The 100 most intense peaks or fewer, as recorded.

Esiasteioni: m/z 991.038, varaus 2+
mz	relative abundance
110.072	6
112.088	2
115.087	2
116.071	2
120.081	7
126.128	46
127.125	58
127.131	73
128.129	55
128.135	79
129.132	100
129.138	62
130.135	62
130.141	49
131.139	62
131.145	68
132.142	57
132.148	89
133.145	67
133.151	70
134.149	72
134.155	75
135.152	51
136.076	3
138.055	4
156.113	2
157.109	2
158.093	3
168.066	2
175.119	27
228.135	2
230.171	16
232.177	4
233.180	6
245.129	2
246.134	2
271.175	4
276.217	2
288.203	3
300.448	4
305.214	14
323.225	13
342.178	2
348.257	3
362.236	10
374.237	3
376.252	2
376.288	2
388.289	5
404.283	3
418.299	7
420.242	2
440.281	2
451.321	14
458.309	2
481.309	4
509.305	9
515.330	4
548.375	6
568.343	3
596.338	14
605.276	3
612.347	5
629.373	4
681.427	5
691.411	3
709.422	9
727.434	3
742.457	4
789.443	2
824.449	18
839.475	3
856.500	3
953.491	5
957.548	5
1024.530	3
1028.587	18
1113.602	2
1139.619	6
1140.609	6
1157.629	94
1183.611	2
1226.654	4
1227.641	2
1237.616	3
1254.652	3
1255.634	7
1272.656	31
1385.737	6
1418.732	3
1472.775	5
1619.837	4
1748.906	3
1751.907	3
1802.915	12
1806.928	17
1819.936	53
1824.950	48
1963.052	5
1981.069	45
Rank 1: [TMTpro]-GFSLDEATNLNGGLLR
P(correct): 99%
Mods: a TMTpro tag on the N-terminus
Chemical formula: C80[13C]7H142N22[15N]2O28
Monoisotopic mass: 1980.0601 Da
Bond coverage: 14 of 15
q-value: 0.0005
Assigned peaks:
m/z 112.088: immonium R-NH3
m/z 120.081: immonium F
m/z 126.128: reporter ion
m/z 127.125: reporter ion
m/z 127.131: reporter ion
m/z 128.129: reporter ion
m/z 128.135: reporter ion
m/z 129.132: reporter ion
m/z 129.138: reporter ion
m/z 130.135: reporter ion
m/z 130.141: reporter ion
m/z 131.139: reporter ion
m/z 131.145: reporter ion
m/z 132.142: reporter ion
m/z 132.148: reporter ion
m/z 133.145: reporter ion
m/z 133.151: reporter ion
m/z 134.149: reporter ion
m/z 134.155: reporter ion
m/z 135.152: reporter ion
m/z 157.109: y1-H2O
m/z 158.093: y1-NH3
m/z 175.119: y1
m/z 228.135: internal NL
m/z 271.175: y2-NH3
m/z 288.203: y2
m/z 305.214: cleaved tag
m/z 342.178: internal NLN
m/z 362.236: b1
m/z 420.242: y8-NH3^2
m/z 458.309: y4
m/z 481.309: a2
m/z 509.305: b2
m/z 515.330: y5
m/z 568.343: a3
m/z 596.338: b3
m/z 612.347: y6-NH3
m/z 629.373: y6
m/z 681.427: a4
m/z 691.411: b4-H2O
m/z 709.422: b4
m/z 742.457: y7
m/z 824.449: b5
m/z 839.475: y8-NH3
m/z 856.500: y8
m/z 953.491: b6
m/z 957.548: y9
m/z 1024.530: b7
m/z 1028.587: y10
m/z 1139.619: y11-H2O
m/z 1157.629: y11
m/z 1254.652: y12-H2O
m/z 1255.634: y12-NH3
m/z 1272.656: y12
m/z 1385.737: y13
m/z 1472.775: y14
m/z 1619.837: y15
m/z 1981.069: precursor

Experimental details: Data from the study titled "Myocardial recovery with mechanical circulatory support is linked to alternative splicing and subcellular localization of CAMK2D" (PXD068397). The material is from Homo sapiens. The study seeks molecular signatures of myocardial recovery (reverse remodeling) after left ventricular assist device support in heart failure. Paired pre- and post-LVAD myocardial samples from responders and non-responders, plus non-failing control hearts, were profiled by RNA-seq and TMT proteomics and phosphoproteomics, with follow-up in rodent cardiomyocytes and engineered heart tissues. Enzyme: trypsin. Spectra were acquired on Q Exactive HF-X. Charge deconvolution was applied to those fragments whose charge was readable.